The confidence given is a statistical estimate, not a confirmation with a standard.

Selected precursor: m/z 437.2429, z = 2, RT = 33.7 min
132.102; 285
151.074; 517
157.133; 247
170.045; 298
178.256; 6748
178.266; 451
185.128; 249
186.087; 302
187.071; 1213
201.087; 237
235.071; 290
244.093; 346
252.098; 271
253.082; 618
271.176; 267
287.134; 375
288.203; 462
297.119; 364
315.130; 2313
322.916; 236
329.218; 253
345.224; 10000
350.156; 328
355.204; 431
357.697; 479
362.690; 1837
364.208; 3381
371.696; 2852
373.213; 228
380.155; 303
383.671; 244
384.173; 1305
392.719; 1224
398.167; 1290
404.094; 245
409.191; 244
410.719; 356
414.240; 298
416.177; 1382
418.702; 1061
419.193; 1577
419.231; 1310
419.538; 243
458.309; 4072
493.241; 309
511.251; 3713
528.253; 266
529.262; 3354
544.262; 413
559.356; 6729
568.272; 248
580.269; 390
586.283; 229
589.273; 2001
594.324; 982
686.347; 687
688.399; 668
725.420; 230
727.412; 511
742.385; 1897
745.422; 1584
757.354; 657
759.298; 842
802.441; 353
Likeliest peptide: AGGETLGRL, very strong
Mods: none
Chemical formula: C36H64N12O13
Monoisotopic mass: 872.4716 Da
Cleavages seen: 8 of 8
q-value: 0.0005
Neutral mass: 872.471 Da
Marked peaks:
  132.102 y1 +L
  288.203 y2 +R
  345.224 y3 +G
  458.309 y4 +L
  559.356 y5 +T
  688.399 y6 +E
  745.422 y7 +G
  373.213 y7++
  802.441 y8 +G
  186.087 b3 +AGG
  315.130 b4 +E
  416.177 b5 +T
  529.262 b6 +L
  586.283 b7 +G
  742.385 b8 +R
  371.696 b8++
  271.176 y2-NH3
  727.412 y7-H2O
  364.208 y7-H2O++
  392.719 y8-H2O++
  297.119 b4-H2O
  398.167 b5-H2O
  511.251 b6-H2O
  568.272 b7-H2O
  362.690 b8-H2O++
  287.134 a4
  187.071 internal-GE
  244.093 internal-GGE

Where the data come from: This one is from Homo sapiens. Conditions of this sample: material: brain tumor tissue; clinical group: medulloblastoma; extract: HLA class I immunoprecipitation (W6/32). Note that the peptides were measured with no protease digestion. Instrument used: Orbitrap Fusion Lumos. Fragmentation used: CID.